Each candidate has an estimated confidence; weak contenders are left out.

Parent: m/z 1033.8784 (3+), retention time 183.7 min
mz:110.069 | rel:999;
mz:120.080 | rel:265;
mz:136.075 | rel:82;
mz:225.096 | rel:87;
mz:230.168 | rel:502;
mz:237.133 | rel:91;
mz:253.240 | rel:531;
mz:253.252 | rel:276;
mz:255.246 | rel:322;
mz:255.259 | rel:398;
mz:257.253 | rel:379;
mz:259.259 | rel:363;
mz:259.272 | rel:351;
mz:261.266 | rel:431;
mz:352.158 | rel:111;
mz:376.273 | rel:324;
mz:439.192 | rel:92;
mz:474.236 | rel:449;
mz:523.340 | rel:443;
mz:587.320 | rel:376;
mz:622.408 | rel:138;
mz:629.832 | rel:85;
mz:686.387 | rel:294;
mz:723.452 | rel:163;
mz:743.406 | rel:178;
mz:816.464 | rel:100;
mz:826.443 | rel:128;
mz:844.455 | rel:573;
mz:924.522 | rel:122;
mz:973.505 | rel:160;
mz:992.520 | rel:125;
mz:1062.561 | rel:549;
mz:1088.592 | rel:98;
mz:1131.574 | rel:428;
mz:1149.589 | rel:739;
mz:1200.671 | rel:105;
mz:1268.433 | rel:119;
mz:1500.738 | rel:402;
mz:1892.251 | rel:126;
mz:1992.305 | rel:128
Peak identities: y1 +K(tmt) 376.273, y2 +F 523.340, y3 +V 622.408, y4 +T 723.452, y6 +SN 924.522, y8 +IY 1200.671, b2 +(tmt)-ED 474.236, b3 +I 587.320, b4 +V 686.387, b5 +G 743.406, b6 +T 844.455, b8 +FA 1062.561, b9 +S 1149.589, b12 +HVD 1500.738, b6-18 826.443, b7-18 973.505, b9-18 1131.574, a6 816.464, int. SH 225.096, int. HV 237.133, int. HVD 352.158, int. SHVD 439.192, immonium H 110.069, immonium F 120.080, immonium Y 136.075, tag ion 230.168
Best hit: (tmt)-EDIVGTFASHVDAINTIYSNTVFK(tmt) [99%]
Mods: a TMT 6/10/11-plex tag on the N-terminus and a TMT 6/10/11-plex tag on K24 | Formula: C135[13C]8H221N31[15N]2O43 | Intensity explained: 68% | Cleavages seen: 14 of 23 | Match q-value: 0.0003 | Protein: ADAM10 endopeptidase (MGAL_10B037494, A0A8B6G2M1) | Order taken from the database: E1-D2, F7-A8, H10-D12, A13-T16, I17-Y18, S19-N20

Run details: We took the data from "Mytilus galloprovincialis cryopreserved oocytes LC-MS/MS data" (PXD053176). Material from Mytilus galloprovincialis was analysed. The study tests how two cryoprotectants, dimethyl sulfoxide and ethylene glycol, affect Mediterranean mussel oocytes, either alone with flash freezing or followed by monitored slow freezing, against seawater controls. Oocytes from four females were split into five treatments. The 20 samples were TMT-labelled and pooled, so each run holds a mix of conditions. Recorded for this sample: material: oocytes; multiplexed conditions: seawater control, DMSO 1.5 M, ethylene glycol 1.5 M, each cryoprotectant with flash freezing or monitored slow freezing; fraction: 7. Cleavage enzyme: trypsin. Analysis was carried out on LTQ Orbitrap Elite.